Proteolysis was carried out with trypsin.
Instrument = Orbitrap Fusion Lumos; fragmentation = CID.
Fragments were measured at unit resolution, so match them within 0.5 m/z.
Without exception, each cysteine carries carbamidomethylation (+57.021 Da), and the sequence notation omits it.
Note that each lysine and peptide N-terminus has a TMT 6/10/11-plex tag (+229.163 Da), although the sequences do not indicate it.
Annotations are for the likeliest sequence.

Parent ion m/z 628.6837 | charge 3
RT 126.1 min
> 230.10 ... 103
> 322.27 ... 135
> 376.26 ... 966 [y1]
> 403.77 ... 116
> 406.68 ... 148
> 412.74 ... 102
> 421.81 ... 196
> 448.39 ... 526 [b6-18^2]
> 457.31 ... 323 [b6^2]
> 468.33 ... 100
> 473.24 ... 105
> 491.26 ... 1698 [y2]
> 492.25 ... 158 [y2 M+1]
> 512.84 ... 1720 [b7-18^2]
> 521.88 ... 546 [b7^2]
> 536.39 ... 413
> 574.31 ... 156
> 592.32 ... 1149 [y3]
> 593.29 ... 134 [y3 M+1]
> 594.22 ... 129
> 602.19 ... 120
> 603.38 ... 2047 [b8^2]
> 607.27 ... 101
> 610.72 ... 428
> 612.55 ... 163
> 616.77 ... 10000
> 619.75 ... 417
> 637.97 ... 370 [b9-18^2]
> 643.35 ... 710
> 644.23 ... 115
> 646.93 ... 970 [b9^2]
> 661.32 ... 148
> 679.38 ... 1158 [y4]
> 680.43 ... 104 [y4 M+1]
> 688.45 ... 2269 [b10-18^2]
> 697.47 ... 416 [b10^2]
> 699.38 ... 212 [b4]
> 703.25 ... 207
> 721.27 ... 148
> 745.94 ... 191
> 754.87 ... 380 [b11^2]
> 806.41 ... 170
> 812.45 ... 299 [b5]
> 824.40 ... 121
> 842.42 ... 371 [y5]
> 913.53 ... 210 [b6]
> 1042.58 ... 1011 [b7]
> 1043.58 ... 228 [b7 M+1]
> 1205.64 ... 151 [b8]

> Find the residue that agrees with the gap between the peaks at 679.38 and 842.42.
With a residue mass of 163.06, tyrosine (Y) matches the gap of 163.04.

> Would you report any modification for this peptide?
No, there is none to report.

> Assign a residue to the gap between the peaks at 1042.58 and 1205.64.
Here the gap is 163.06, a match for tyrosine (Y) with its residue mass of 163.06.

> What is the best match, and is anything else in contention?
1. LVEQLTEYSTDK (prob. 99%)

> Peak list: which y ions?
y1, y2, y3, y4 and y5.

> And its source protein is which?
Gamma-parvin (PARVG, Q9HBI0), residues 179 to 190.